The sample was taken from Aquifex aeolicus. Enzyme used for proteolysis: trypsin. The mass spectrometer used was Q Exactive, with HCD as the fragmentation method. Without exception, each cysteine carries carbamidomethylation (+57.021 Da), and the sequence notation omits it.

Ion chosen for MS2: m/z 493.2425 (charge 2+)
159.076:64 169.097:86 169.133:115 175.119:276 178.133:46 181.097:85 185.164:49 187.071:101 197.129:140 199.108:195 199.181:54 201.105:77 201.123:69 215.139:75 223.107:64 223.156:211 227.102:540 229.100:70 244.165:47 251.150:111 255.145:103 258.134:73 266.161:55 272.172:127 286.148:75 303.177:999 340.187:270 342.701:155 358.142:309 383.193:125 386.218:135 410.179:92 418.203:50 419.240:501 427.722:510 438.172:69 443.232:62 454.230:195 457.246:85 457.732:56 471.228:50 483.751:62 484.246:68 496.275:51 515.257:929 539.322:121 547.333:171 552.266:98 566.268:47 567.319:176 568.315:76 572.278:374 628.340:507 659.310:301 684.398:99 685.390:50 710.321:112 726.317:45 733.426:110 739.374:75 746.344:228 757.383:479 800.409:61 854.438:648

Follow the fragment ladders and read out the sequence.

Since the precursor at m/z 493.2425 has charge 2+, its neutral mass is 984.470 Da.

Beginning at water plus a proton (19.018), read the y ions from the C-terminus:
y1 175.119: +156.101 = R
y2 303.177: +128.058 = Q
y3 418.203: +115.026 = D
y4 515.257: +97.054 = P
y5 628.340: +113.083 = L/I
y6 757.383: +129.043 = E
y7 854.438: +97.055 = P
Gap between the last y ion and the whole peptide (MH+): 131.04 = M

b-ion ladder, read starting at the N-terminus, from a single proton (1.007):
b2 229.100: +228.093 = possibly D + L/I, or E + V, or M + P, or N + N
b3 358.142: +129.042 = E
b4 471.228: +113.086 = L/I

Peptide: MPELPDQR | calculated mass: 984.470 Da. These steps cannot tell L from I.

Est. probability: 99%
Fragment matches:
175.12 → y1
199.11 → int. PE-28
201.11 → a2
227.10 → int. PE
229.10 → b2
258.13 → y4(2+)
286.15 → y2-17
303.18 → y2
340.19 → int. PEL
358.14 → b3
418.20 → y3
427.72 → y7(2+)
443.23 → a4
454.23 → int. LPDQ
471.23 → b4
515.26 → y4
552.27 → int. PELPD
628.34 → y5
739.37 → y6-18
757.38 → y6
854.44 → y7